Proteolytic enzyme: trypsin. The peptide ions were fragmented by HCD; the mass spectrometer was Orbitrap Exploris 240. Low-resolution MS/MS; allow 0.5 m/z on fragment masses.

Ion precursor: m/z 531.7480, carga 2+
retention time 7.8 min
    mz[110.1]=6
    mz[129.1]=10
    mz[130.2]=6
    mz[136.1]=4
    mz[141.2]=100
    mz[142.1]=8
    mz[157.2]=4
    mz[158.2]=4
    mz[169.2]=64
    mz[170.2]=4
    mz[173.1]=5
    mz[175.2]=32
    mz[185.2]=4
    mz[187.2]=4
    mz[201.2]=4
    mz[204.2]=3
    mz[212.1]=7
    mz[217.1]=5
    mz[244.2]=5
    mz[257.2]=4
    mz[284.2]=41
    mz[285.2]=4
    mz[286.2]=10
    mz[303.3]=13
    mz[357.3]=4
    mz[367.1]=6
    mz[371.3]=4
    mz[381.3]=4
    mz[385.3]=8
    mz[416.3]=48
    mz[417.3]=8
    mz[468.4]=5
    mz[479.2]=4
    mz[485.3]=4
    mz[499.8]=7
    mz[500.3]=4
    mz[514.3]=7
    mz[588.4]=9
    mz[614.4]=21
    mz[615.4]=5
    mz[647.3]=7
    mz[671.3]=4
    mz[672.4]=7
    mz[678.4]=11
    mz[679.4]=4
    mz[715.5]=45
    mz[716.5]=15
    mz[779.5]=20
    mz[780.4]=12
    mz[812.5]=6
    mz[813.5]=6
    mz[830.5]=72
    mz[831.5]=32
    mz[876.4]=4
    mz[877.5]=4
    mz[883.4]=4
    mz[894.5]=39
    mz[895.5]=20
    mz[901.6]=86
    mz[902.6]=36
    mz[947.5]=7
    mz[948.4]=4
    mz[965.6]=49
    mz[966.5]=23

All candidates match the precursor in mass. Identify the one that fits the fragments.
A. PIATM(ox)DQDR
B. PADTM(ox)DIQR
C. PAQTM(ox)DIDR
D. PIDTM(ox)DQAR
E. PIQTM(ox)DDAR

PADTM(ox)DIQR (B).

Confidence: near certain
Annotated peaks: a2 (141.2), y1-H2O (157.2), b2 (169.2), y1 (175.2), b3 (284.2), y2-NH3 (286.2), y2 (303.3), a4 (357.3), b4 (385.3), y3 (416.3), y3 isotope (417.3), b6 (647.3), y5 (678.4), y5 isotope (679.4), y6 (779.5), y6 isotope (780.4), y7-H2O (876.4), y7 (894.5), y7 isotope (895.5), y8-H2O (947.5), y8-H2O isotope (948.4), y8 (965.6), y8 isotope (966.5)